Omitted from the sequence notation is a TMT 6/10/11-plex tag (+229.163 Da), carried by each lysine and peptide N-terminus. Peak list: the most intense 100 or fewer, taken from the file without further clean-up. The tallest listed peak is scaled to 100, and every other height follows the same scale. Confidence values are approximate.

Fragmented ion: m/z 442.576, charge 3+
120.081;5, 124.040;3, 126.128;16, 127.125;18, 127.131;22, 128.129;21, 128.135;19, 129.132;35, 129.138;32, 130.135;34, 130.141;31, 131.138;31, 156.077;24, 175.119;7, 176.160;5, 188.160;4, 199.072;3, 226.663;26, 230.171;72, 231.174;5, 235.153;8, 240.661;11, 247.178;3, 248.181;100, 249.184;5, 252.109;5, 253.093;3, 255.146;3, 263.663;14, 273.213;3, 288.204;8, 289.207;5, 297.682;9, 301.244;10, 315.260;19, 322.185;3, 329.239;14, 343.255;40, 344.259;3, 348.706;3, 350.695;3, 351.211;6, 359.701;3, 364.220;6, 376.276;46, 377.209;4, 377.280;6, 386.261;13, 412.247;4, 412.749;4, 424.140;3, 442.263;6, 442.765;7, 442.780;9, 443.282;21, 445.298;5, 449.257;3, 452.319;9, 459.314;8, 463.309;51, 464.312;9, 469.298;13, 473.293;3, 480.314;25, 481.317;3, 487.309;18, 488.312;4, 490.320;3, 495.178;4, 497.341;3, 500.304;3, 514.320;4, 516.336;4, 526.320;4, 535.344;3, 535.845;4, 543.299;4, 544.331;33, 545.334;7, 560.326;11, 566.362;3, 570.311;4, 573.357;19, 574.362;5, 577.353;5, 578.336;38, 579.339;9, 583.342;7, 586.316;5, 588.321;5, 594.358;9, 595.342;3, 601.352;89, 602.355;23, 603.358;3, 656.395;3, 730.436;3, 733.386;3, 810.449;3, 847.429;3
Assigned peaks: y1 (376.276) | y2 (463.309) | y3 (578.336) | b1 (329.239) | b2 (386.261) | b3 (487.309) | b4 (544.331) | b5 (601.352) | y2-H2O (445.298) | y3-H2O (560.326) | b3-H2O (469.298) | b4-H2O (526.320) | b5-H2O (583.342) | a1 (301.244) | a3 (459.314) | a4 (516.336) | a5 (573.357) | intact tag (230.171) | tag reporter (126.128) | tag reporter (127.125) | tag reporter (127.131) | tag reporter (128.129) | tag reporter (128.135) | tag reporter (129.132) | tag reporter (129.138) | tag reporter (130.135) | tag reporter (130.141) | tag reporter (131.138) | intact tag isotope (231.174) | y1 isotope (377.280) | y2 isotope (464.312) | b3 isotope (488.312) | b4 isotope (545.334) | a5 isotope (574.362) | y3 isotope (579.339) | b5 isotope (602.355) | b5 2nd isotope (603.358)
Possible sequences:
- VGTGGM[Oxidation]DSK - 99%
Formula: C49[13C]8H98N12[15N]2O19S
Monoisotopic mass: 1324.7062 Da
Share of listed intensity explained: 60%
Bond coverage: 8 of 8
Protein: Delta-1-pyrroline-5-carboxylate synthase (P5CS, Q9VNW6)
Residues: 290-298
Species: Drosophila melanogaster
Measured neutral mass: 1324.706 Da
Order not shown by the fragments: none

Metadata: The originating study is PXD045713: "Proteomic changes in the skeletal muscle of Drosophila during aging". The sample was sourced from Drosophila melanogaster. Sample details: run type: fraction series; strain: w1118; material: thorax (skeletal muscle), male; mixed conditions: age 1 week and 8 weeks; fraction: 14. Peptides were produced with trypsin as the protease. Fragmentation: HCD; instrument: Orbitrap Fusion.